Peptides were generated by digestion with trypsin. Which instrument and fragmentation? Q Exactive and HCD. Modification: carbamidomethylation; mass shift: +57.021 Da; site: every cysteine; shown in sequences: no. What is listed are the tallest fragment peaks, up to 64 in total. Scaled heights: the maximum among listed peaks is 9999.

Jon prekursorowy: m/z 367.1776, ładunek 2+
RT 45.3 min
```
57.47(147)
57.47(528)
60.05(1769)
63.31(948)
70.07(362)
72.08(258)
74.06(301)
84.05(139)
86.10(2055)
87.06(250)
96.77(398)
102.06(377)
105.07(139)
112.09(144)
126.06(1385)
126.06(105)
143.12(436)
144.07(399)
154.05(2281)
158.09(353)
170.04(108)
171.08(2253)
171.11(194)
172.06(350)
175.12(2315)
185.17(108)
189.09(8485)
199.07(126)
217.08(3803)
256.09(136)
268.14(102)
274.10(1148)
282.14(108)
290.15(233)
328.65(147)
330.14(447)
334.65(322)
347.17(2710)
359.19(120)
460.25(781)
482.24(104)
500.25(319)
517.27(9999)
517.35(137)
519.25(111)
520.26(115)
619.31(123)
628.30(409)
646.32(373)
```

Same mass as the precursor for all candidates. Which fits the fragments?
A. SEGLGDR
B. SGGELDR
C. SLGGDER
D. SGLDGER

A.

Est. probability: 0.99
Interpreted peaks: a1 60.05, imm. E-H2O 84.05, imm. L/I 86.10, imm. E 102.06, imm. R-NH3 112.09, GL-CO internal 143.12, y1-NH3 158.09, GL internal 171.11, y1 175.12, a2 189.09, b2-H2O 199.07, b2 217.08, b3-H2O 256.09, b3 274.10, y2 290.15, y3-NH3 330.14, y3 347.17, y4 460.25, y5-NH3 500.25, y5 517.27, y6-H2O 628.30, y6 646.32